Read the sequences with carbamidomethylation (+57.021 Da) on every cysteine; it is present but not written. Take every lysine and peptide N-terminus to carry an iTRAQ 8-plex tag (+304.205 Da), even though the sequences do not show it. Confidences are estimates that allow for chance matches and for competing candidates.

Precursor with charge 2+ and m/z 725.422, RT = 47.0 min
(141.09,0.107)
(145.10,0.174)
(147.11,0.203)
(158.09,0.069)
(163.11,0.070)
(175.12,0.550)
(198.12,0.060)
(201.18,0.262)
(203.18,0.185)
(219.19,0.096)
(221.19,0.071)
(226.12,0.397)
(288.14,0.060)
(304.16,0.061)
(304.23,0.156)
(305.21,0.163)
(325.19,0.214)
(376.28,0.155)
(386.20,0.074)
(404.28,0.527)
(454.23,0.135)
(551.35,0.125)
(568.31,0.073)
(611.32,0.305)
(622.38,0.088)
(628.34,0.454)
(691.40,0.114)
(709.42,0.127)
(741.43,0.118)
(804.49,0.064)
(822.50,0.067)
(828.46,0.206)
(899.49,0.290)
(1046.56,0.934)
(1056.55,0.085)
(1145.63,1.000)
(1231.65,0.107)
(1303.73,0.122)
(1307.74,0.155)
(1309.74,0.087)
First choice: VFASLPQVER
Estimated confidence: 0.99
Molecular formula: C59[13C]7H108N17[15N]O18
Calculated mass: 1448.8294 Da
Bonds covered: 7 of 9
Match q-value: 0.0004
Precursor neutral mass: 1448.829 Da
Stretches of unproven order: P6-V8
Annotation: 158.09 -> y1-NH3 | 175.12 -> y1 | 198.12 -> int(PQ-CO) | 226.12 -> int(PQ) | 304.16 -> y2 | 325.19 -> int(PQV) | 376.28 -> a1 | 386.20 -> y3-NH3 | 404.28 -> b1 | 454.23 -> int(PQVE) | 551.35 -> b2 | 611.32 -> y5-NH3 | 622.38 -> b3 | 628.34 -> y5 | 691.40 -> b4-H2O | 709.42 -> b4 | 741.43 -> y6 | 804.49 -> b5-H2O | 822.50 -> b5 | 828.46 -> y7 | 899.49 -> y8 | 1046.56 -> y9

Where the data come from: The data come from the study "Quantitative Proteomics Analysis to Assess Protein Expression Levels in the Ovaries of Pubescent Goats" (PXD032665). The specimen is from Capra hircus. Sample details: strain: Anhui white goat; material: ovary; itraq mix: prepubertal and pubertal ovaries. Digestion enzyme: trypsin. The data come from Q Exactive HF.